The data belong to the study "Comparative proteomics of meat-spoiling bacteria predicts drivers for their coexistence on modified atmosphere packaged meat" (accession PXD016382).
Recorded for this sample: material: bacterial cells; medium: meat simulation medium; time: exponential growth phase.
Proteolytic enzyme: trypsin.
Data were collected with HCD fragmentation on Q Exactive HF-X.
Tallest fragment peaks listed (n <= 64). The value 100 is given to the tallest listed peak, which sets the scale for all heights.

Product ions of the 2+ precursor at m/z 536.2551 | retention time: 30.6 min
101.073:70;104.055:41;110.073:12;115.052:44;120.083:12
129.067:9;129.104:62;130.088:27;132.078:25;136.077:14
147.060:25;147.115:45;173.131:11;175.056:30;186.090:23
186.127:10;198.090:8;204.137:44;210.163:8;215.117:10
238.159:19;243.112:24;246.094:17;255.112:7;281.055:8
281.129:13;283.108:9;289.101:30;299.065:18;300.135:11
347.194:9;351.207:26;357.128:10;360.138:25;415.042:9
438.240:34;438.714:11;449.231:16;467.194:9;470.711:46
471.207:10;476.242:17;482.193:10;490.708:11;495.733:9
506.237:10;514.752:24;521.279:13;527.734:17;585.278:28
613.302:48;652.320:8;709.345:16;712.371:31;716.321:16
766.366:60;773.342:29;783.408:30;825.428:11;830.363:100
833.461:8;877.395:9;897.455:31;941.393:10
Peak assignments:
147.115	y1 +K
347.194	y3 +AE
476.242	y4 +E
613.302	y5 +H
712.371	y6 +V
783.408	y7 +A
897.455	y8 +N
449.231	y8(2+)
175.056	b1 +(carb)-M
289.101	b2 +N
360.138	b3 +A
129.104	y1-18
130.088	y1-17
147.060	a1
467.194	int. HEAE
104.055	immonium M
110.073	immonium H
Peptide candidates:
1. (carb)-MNAVHEAEK: 0.90
Molecular formula: C43H70N14O16S | Precursor error: +13.2 ppm | Matched intensity: 34% | Backbone bonds with an ion: 7 of 8 | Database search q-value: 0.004 | Protein: Pyruvate kinase (pyk, A0AB35G0F5) | Stretches of unproven order: A7-E8